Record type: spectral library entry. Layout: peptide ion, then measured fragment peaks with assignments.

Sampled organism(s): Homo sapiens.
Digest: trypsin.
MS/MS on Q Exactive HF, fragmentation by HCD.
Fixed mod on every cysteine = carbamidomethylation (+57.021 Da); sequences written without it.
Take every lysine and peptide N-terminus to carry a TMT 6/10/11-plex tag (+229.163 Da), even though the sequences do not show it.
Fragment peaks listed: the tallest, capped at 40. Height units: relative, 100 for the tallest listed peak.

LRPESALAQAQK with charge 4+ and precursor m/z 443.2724
110.072 = 20; 136.076 = 7; 155.082 = 12; 183.077 = 7; 200.103 = 7 (int(AQ));
230.170 = 53 (intact tag); 230.177 = 7; 243.666 = 9; 244.158 = 7 (y2-NH3++); 248.181 = 7;
313.218 = 9; 363.229 = 10 (b4++); 376.276 = 100 (y1+); 392.748 = 13; 406.745 = 22 (b5++);
427.258 = 5; 428.266 = 64; 482.329 = 7 (b2-NH3+); 484.808 = 66; 487.308 = 43 (y2-NH3+);
489.360 = 11; 498.315 = 8; 498.805 = 79 (b7++); 504.334 = 35 (y2+); 520.327 = 18;
525.287 = 11; 534.324 = 35 (b8++); 542.838 = 28; 575.372 = 23 (y3+); 598.353 = 11 (b9++);
669.377 = 6; 795.456 = 6 (b5-NH3+); 812.484 = 6 (b5+); 855.525 = 22 (a6+); 866.493 = 10 (b6-NH3+);
883.520 = 28 (b6+); 968.609 = 13 (a7+); 996.604 = 15 (b7+); 1039.646 = 13 (a8+); 1067.641 = 8 (b8+)
Estimated confidence: confident